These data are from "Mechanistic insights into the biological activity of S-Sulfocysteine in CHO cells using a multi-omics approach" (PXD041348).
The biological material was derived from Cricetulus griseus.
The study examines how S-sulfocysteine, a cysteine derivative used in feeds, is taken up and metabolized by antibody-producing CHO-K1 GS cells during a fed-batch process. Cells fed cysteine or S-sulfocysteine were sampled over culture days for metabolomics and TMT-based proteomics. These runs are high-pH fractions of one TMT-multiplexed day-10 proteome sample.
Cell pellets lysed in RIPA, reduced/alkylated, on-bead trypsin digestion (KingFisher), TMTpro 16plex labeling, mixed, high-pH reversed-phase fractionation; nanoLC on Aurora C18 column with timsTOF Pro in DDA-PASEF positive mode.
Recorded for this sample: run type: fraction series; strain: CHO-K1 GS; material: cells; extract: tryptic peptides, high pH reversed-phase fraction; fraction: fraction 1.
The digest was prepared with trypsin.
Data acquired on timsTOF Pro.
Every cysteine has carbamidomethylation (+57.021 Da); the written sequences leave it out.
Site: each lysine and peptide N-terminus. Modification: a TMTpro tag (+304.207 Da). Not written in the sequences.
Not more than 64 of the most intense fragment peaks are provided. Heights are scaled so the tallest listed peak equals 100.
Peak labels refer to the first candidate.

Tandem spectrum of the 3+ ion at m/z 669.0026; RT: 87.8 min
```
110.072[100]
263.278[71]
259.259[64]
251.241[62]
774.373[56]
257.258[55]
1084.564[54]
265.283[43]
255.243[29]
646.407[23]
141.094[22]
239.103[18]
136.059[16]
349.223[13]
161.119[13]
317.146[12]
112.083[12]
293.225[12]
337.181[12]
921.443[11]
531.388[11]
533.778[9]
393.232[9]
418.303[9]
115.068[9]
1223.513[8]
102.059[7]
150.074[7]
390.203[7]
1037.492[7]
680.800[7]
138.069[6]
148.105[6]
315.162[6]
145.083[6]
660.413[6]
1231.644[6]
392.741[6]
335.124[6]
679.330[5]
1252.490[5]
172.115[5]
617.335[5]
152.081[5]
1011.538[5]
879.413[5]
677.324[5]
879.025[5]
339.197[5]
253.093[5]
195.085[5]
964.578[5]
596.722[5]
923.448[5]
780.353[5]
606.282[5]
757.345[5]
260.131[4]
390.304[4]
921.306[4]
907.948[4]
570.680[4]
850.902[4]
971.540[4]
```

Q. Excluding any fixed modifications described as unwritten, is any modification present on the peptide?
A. No modifications to list.

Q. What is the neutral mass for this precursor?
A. Taking the proton mass 1.00728 off the m/z and then multiplying by 3 gives 2003.986 Da.

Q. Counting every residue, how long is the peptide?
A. It has 15 residues.

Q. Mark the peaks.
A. y2(2+) at 145.083 | y3 at 390.203 | y4(2+) at 260.131 | y5 at 606.282 | y6 at 677.324 | y7 at 774.373 | y8 at 921.443 | b1 at 418.303 | b2 at 531.388 | b3 at 646.407 | b7 at 1084.564 | b8 at 1231.644 | y7-NH3 at 757.345 | b7-H2O(2+) at 533.778 | a1 at 390.304 | immonium H at 110.072

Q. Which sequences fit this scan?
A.
  ILDHGEDFPASETNR (99%)

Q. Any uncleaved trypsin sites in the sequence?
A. It has none.

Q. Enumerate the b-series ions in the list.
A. b1, b2, b3, b7 and b8.